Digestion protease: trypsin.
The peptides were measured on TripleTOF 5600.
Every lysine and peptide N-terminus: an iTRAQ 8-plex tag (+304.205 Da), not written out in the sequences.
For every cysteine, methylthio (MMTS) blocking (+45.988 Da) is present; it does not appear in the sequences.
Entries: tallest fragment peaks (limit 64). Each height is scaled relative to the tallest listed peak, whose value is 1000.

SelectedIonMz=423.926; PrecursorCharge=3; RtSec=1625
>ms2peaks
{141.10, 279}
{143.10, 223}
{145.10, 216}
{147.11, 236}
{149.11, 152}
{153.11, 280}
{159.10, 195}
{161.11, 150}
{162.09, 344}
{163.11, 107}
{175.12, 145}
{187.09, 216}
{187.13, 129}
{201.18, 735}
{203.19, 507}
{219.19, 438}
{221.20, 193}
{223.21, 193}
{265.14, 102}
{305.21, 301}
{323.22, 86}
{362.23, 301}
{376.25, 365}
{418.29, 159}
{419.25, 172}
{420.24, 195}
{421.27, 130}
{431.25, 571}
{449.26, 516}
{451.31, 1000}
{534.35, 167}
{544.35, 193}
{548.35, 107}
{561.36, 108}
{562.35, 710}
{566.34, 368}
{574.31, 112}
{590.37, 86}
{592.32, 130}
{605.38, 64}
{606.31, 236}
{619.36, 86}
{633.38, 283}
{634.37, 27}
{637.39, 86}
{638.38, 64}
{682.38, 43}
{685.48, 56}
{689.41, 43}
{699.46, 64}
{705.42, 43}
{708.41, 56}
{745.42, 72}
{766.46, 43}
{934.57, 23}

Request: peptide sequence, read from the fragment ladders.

The precursor at m/z 423.926 with charge 3+ has a neutral mass of 1268.756 Da.

y ions, from the C-terminus, starting at water plus a proton (19.018):
y1 451.31: +432.29 = K(+304.21)
y2 566.34: +115.03 = D
y3 637.39: +71.05 = A
y4 708.41: +71.02 = A
From: last y ion; to: whole peptide (MH+); difference: 561.35 = a gap that fits R + T, after taking off the terminal +304.21 (order open)

b ions read from the N-terminal end; the starting point is a proton (1.007):
b1 362.23: +361.22 = G with the terminal +304.21
b2 449.26: +87.03 = S
b3 562.35: +113.09 = L/I
b4 633.38: +71.03 = A
What remains between the final b ion and the whole peptide (MH+, less water)? 618.37 = a gap that fits K(+304.21) + W (order open)

We match the spectrum to GSLAADK, calculated mass 1268.755 Da. The steps do not tell L from I, so the letters chosen there are not shown by the ladders.

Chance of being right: 99%
Assigned peaks: 451.31 (y1), 562.35 (b3), 431.25 (b2-H2O), 449.26 (b2), 566.34 (y2), 362.23 (b1), 633.38 (b4), 544.35 (b3-H2O), 534.35 (a3), 421.27 (a2), 619.36 (y3-H2O), 637.39 (y3), 605.38 (a4), 708.41 (y4)